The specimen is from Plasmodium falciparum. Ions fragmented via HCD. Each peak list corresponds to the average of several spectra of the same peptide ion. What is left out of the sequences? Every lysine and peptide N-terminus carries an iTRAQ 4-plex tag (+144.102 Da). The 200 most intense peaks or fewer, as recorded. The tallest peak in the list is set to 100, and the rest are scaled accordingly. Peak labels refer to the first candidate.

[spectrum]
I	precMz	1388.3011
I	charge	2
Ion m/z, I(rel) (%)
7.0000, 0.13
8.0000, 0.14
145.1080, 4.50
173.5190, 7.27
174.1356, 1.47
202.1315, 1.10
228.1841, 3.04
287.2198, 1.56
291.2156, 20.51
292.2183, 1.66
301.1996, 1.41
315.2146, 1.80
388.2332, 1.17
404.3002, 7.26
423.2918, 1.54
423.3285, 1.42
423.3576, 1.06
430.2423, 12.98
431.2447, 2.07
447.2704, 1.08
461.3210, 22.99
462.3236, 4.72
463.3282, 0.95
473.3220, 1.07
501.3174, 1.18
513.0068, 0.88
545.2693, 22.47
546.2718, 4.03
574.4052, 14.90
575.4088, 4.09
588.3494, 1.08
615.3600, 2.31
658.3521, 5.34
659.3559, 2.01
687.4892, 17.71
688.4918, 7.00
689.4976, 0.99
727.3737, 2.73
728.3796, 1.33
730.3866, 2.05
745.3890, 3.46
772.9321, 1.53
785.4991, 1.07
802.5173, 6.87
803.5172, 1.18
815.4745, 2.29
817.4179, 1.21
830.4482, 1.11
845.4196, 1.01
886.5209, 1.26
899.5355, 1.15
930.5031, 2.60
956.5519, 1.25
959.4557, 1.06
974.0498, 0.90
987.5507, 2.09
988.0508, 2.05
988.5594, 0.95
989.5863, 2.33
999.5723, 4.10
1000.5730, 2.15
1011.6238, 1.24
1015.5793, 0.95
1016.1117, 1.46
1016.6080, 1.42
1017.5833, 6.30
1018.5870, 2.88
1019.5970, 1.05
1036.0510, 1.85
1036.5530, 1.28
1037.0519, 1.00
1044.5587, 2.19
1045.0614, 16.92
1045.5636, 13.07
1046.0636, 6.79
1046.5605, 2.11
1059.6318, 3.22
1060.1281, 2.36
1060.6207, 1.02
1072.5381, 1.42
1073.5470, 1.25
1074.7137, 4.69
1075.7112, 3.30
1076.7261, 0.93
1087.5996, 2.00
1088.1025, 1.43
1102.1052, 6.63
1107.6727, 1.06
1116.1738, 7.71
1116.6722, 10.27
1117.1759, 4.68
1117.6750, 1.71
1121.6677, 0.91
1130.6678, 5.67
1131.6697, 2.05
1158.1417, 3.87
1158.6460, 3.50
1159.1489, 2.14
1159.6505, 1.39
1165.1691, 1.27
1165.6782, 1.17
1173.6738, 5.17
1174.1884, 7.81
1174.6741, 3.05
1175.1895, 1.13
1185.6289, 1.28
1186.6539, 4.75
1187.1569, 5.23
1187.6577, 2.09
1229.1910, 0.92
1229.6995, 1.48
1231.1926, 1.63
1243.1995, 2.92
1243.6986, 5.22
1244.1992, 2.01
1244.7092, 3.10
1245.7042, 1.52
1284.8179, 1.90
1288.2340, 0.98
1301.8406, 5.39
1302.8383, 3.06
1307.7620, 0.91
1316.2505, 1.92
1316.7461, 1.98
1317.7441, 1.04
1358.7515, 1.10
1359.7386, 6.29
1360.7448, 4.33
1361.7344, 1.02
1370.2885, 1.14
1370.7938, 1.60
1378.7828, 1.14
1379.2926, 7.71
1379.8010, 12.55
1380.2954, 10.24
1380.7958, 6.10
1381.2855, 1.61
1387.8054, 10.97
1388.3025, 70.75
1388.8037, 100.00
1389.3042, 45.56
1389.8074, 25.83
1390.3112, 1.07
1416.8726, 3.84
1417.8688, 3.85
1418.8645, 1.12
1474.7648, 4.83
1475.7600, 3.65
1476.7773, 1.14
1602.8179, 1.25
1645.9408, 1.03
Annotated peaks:
  1388.8037 precursor^2 iso1
  1388.3025 precursor^2
  1389.3042 precursor^2 iso2
  1389.8074 precursor^2 iso3
  461.3210 y3
  545.2693 b4
  291.2156 y1
  687.4892 y5
  1045.0614 b15^2
  574.4052 y4
  1045.5636 b15^2 iso1
  430.2423 b3
  1379.8010 precursor-18^2 iso1
  1116.6722 y16^2 iso1
  1380.2954 precursor-18^2 iso2
  1379.2926 precursor-18^2
  1116.1738 y16^2
  404.3002 y2
  688.4918 y5 iso1
  802.5173 y6
  1046.0636 b15^2 iso2
  1017.5833 b7
  1359.7386 b10
  1380.7958 precursor-18^2 iso3
  1130.6678 b8
  1301.8406 y9
  658.3521 b5
  1187.1569 b18^2 iso1
  1243.6986 b19^2 iso1
  1474.7648 b11
  1186.6539 b18^2
  462.3236 y3 iso1
  1074.7137 y7
  1117.1759 y16^2 iso2
  145.1080 whole tag
  1360.7448 b10 iso1
  999.5723 b7-18
  575.4088 y4 iso1
  546.2718 b4 iso1
  1158.1417 b17^2
  1417.8688 y10 iso1
  1416.8726 y10
  1475.7600 b11 iso1
  1158.6460 b17^2 iso1
  745.3890 b6
  1075.7112 y7 iso1
  1059.6318 y15^2
  1244.7092 b19^2 iso3
  1302.8383 y9 iso1
  1243.1995 b19^2
  1018.5870 b7 iso1
  727.3737 b6-18
  1060.1281 y15^2 iso1
  989.5863 a7
  615.3600 int(KLND)
  1000.5730 b7-18 iso1
  1159.1489 b17^2 iso2
  1046.5605 b15^2 iso3
  1187.6577 b18^2 iso2
  987.5507 b14^2
  431.2447 b3 iso1
  1131.6697 b8 iso1
  988.0508 b14^2 iso1
  659.3559 b5 iso1
  1244.1992 b19^2 iso2
  1284.8179 y9-17
  1036.0510 b15-18^2
  315.2146 b2
  1117.6750 y16^2 iso3
  292.2183 y1 iso1
  1231.1926 y18^2
  287.2198 a2
  174.1356 a1
  1016.1117 y14^2
  1016.6080 y14^2 iso1
  1159.6505 b17^2 iso3
  728.3796 b6-18 iso1
  1036.5530 b15-18^2 iso1
  1165.1691 y17-17^2
  1602.8179 b12
  501.3174 int(KDI)
  803.5172 y6 iso1
  1165.6782 y17-17^2 iso1
  388.2332 int(KD)
  1476.7773 b11 iso2
  1418.8645 y10 iso2
  202.1315 b1
  588.3494 int(DLSK)
  473.3220 int(LSK)
  1019.5970 b7 iso2
  1645.9408 y12
  1361.7344 b10 iso2
  1060.6207 y15^2 iso2
  1037.0519 b15-18^2 iso2
  689.4976 y5 iso2
  463.3282 y3 iso2
  988.5594 b14^2 iso2
  1076.7261 y7 iso2
Best match: GLDDLSKLNDDQVKDILGLK (almost certain)
Modifications: only the fixed ones
Share of listed intensity explained: 87%
Bond coverage: 18 of 19
Protein's organism: Plasmodium falciparum